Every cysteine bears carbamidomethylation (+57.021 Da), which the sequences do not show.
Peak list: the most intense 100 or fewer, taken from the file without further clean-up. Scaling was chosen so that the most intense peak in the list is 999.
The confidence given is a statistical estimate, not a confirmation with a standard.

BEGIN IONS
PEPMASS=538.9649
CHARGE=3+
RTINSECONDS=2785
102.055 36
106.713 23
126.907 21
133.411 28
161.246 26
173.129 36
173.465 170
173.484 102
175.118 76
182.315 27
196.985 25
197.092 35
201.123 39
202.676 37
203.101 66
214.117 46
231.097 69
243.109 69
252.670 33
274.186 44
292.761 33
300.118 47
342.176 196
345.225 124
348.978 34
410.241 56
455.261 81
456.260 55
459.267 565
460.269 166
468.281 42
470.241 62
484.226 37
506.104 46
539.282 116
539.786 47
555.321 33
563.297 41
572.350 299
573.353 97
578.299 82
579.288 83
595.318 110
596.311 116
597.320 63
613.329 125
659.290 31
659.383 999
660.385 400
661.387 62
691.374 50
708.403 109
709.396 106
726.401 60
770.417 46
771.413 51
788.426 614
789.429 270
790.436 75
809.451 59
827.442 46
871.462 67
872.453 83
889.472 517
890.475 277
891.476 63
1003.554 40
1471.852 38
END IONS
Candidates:
  VNQIGTITESLNAVR - 0.99
Modifications: none | Formula: C68H119N21O24 | Matched intensity: 76% | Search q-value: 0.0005 | Measured neutral mass: 1613.873 Da
Identified fragments: 175.118 = y1, 274.186 = y2, 345.225 = y3, 459.267 = y4, 572.350 = y5, 659.383 = y6, 788.426 = y7, 889.472 = y8, 214.117 = b2, 342.176 = b3, 455.261 = b4, 613.329 = b6, 555.321 = y5-17, 770.417 = y7-18, 871.462 = y8-18, 872.453 = y8-17, 197.092 = b2-17, 595.318 = b6-18, 708.403 = b7-18, 809.451 = b8-18, 173.129 = internal SL-28, 201.123 = internal SL, 203.101 = internal TE-28, 231.097 = internal TE, 243.109 = internal NQ, 102.055 = E immonium, 460.269 = y4 M+1, 573.353 = y5 M+1, 660.385 = y6 M+1, 661.387 = y6 M+2, 789.429 = y7 M+1, 790.436 = y7 M+2, 890.475 = y8 M+1, 891.476 = y8 M+2

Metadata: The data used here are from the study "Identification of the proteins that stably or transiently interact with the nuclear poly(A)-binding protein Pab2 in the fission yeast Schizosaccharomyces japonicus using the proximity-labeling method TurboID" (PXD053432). Taxonomy: Schizosaccharomyces japonicus. Cells lysed in RIPA buffer; biotinylated proteins captured on streptavidin beads, trypsin-digested, desalted on SOLAµ plates; label-free nanoLC-MS/MS (Easy-nLC 1200, 60-min C18 gradient) on Orbitrap Fusion; MaxQuant search. The sample: material: vegetative cells; genotype: parental strain (untagged); treatment: no bait (parental control); extract: streptavidin enrichment of biotinylated proteins. Digest: trypsin. Run on Orbitrap Fusion, fragmented with HCD.